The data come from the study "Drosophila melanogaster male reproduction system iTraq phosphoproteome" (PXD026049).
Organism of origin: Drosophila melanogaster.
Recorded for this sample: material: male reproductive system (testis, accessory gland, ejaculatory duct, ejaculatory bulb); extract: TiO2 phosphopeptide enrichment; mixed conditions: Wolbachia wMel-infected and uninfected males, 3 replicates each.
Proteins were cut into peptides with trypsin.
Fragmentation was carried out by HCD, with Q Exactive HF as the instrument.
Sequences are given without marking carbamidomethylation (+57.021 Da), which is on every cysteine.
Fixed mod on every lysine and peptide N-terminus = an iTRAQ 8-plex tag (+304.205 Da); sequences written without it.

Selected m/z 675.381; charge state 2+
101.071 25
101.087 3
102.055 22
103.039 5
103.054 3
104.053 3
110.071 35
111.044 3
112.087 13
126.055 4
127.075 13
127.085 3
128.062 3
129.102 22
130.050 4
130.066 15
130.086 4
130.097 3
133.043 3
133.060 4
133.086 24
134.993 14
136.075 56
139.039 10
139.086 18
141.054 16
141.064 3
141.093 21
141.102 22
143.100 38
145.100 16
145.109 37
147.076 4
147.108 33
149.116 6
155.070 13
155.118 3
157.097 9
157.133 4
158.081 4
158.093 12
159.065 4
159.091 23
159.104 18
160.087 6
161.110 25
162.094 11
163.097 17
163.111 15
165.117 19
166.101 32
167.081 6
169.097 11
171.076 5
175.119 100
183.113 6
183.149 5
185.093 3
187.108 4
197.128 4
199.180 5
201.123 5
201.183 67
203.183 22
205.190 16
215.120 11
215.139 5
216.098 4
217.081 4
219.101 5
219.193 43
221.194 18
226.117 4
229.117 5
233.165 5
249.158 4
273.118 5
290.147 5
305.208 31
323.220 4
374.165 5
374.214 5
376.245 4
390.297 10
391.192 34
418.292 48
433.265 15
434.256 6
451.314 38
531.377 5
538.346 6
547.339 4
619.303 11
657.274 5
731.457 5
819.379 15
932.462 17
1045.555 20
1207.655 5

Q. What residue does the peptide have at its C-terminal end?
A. It is arginine (R).

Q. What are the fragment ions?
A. 175.12 = y1; 290.15 = y2; 391.19 = y3; 619.30 = y5; 819.38 = y7; 932.46 = y8; 418.29 = b1; 531.38 = b2; 731.46 = b4; 158.09 = y1-NH3; 273.12 = y2-NH3; 374.17 = y3-NH3; 390.30 = a1; 102.06 = imm. E; 112.09 = imm. R-NH3

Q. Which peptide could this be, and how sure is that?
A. ILAELDTDR
How sure: firm, 99%
Other possibilities: none